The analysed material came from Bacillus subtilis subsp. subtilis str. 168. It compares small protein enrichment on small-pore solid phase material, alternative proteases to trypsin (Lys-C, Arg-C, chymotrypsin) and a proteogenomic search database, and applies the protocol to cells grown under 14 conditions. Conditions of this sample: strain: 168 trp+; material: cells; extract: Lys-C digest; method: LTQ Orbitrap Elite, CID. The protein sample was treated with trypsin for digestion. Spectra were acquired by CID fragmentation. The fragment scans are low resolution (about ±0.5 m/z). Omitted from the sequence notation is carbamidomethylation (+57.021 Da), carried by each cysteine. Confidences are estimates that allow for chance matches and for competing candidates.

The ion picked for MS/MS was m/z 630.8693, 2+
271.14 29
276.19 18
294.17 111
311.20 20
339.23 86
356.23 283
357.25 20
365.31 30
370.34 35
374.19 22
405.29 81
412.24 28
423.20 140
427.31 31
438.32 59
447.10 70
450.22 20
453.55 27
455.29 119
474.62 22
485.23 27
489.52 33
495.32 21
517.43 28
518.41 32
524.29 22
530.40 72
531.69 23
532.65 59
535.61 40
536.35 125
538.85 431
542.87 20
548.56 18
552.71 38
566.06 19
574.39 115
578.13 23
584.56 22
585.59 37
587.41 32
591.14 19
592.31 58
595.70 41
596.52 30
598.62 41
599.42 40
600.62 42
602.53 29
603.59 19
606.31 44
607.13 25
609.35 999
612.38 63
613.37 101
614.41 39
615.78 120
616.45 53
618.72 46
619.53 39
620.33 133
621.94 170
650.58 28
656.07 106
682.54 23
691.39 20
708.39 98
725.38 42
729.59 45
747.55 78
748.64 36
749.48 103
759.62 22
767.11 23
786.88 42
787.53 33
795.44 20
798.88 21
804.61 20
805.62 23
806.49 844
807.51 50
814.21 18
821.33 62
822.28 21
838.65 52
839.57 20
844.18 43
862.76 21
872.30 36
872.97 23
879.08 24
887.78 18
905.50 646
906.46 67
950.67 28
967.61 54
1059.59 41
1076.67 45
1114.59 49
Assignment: IAK(carb)VGNVIEFK [highly likely, 90%]
PTMs: carbamylation on K3 | Monoisotopic mass: 1259.7238 Da | Backbone bonds with an ion: 9 of 10 | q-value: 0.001 | Protein's organism: Bacillus subtilis | Measured neutral mass: 1259.724 Da
Peaks accounted for: 609.35 b(6)-NH3, 806.49 y(7), 905.50 y(8), 538.85 y(9)++, 356.23 b(3), 621.94 p-H2O++, 423.20 y(3), 536.35 y(4), 455.29 b(4), 574.39 y(10)++, 294.17 y(2), 749.48 y(6), 708.39 b(7)-NH3, 339.23 b(3)-NH3, 405.29 y(3)-H2O, 906.46 y(8) 13C, 438.32 b(4)-NH3, 967.61 b(9), 807.51 y(7) 13C, 1114.59 b(10), 1076.67 y(9), 725.38 b(7), 1059.59 y(9)-NH3, 427.31 a(4), 495.32 b(5)-NH3, 357.25 b(3) 13C, 276.19 y(2)-H2O